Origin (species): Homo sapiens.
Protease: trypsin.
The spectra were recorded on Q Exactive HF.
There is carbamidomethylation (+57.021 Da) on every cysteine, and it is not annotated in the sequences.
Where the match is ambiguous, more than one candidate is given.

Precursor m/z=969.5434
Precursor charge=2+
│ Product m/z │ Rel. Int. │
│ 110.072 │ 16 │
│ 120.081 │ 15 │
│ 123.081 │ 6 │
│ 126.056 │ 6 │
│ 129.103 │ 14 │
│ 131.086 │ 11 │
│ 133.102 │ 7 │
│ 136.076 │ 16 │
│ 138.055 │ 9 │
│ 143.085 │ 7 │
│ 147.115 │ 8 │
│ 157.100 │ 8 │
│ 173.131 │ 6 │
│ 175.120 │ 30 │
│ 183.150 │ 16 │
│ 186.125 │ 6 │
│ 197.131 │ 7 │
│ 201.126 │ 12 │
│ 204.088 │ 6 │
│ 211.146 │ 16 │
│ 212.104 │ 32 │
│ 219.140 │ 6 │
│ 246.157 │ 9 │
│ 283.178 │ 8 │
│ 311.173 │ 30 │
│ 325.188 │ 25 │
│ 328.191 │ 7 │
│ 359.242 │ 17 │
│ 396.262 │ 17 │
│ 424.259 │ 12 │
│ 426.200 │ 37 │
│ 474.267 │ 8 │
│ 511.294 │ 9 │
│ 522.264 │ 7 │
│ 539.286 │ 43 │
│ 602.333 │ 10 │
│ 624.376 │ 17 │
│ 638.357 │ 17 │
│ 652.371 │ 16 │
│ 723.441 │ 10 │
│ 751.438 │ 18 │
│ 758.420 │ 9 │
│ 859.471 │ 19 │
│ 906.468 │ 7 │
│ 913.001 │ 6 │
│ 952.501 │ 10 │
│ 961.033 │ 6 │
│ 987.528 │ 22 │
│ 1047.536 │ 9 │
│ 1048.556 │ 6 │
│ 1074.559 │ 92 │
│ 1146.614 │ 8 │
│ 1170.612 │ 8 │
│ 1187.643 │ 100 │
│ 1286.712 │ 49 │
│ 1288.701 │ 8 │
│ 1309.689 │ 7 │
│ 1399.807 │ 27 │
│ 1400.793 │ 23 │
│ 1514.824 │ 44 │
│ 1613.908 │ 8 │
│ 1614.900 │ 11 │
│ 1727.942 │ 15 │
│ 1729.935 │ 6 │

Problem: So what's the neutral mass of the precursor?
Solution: 1937.072 Da [(m/z − 1.00728) × 2].

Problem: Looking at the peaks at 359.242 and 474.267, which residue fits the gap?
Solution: Difference 115.025, in line with aspartate (D) (residue mass 115.027).

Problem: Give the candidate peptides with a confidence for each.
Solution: LPNVDLVLSQTK[+27.9949]QDIAR (90%)

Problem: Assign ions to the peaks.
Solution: {"y1": 175.12, "y2": 246.16, "y3": 359.24, "y4": 474.27, "y5": 602.33, "y6": 758.42, "y7": 859.47, "y8": 987.53, "y9": 1074.56, "y10": 1187.64, "y11": 1286.71, "y12": 1399.81, "y13": 1514.82, "y14": 1613.91, "y15": 1727.94, "y16++": 913.00, "b2": 211.15, "b3": 325.19, "b4": 424.26, "b5": 539.29, "b6": 652.37, "b7": 751.44, "y10-NH3": 1170.61, "b5-NH3": 522.26, "a2": 183.15, "a4": 396.26, "a5": 511.29, "a6": 624.38, "a7": 723.44, "precursor-NH3++": 961.03, "LS-CO internal": 173.13, "LS internal": 201.13, "PN internal": 212.10, "PNV internal": 311.17, "VDL internal": 328.19, "PNVD internal": 426.20, "PNVDLV internal": 638.36, "y14 M+1": 1614.90}

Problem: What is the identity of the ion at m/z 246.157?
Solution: The ion observed at m/z 246.157 is y2. It represents the last 2 residues (AR), charge 1+.